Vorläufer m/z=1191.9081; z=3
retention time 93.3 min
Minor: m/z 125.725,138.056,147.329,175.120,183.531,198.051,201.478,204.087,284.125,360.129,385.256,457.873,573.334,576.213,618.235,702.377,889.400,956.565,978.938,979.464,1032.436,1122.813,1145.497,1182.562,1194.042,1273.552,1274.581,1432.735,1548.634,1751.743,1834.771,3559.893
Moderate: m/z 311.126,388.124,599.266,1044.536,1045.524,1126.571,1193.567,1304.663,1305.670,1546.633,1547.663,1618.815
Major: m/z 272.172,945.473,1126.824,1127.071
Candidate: YLCGAHSDGQLQEGSPIQAWQLFVNEESTIPR
Est. probability: 90%
Elemental formula: C157H237N43O51S
Calculated monoisotopic mass: 3572.6994 Da
Precursor error: +0.8 ppm
Intensity explained: 39%
Cleavages seen: 14 of 31
Protein: Polymeric immunoglobulin receptor (PIGR, P01833)
Position in protein: 323-354
Species: Homo sapiens
Precursor neutral mass: 3572.702 Da
Order taken from the database: Y1-Q10, E13-S15, P16-A19, L22-F23, N25-E26, S28-T29
Marked peaks:
- 175.120: y1
- 272.172: y2
- 385.256: y3
- 573.334: y5
- 702.377: y6
- 945.473: y8
- 1044.536: y9
- 1304.663: y11
- 1432.735: y12
- 1618.815: y13
- 1032.436: b10
- 1145.497: b11
- 1273.552: b12
- 1546.633: b15
- 1305.670: y11 isotope

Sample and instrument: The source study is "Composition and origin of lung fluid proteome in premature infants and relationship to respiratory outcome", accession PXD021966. The sample was sourced from Homo sapiens. Sample details: material: tracheal aspirate; clinical group: intubated premature infant with lung injury. Proteins were subjected to digestion with trypsin. Fragmentation: HCD; instrument: Q Exactive.